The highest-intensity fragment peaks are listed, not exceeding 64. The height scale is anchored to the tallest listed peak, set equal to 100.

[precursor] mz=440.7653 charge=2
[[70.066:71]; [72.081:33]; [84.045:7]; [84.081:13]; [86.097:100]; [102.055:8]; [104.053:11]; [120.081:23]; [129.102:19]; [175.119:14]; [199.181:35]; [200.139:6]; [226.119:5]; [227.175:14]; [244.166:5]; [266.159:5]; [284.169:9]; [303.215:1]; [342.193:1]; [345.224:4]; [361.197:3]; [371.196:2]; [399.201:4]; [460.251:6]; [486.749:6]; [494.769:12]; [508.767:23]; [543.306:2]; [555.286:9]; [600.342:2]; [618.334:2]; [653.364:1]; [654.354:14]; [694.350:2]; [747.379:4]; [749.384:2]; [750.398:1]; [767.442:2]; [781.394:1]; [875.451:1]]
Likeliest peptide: LLVGVDEK[Label:13C(6)15N(2)] [80%]
Measured neutral mass: 879.516 Da
Peaks accounted for: 284.169 [y2], 399.201 [y3], 555.286 [y5], 654.354 [y6], 767.442 [y7], 227.175 [b2], 266.159 [y2-H2O], 199.181 [a2], 72.081 [imm(V)], 84.045 [imm(E-H2O)], 86.097 [imm(L/I)], 102.055 [imm(E)]

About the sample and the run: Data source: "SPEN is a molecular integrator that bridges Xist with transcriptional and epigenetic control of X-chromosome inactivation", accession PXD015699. organism=Mus musculus. The sample: material: nuclear extract; extract: GFP-trap immunoprecipitate. The digesting enzyme was trypsin. For these measurements the instrument was Q Exactive HF-X and fragmentation was done by HCD.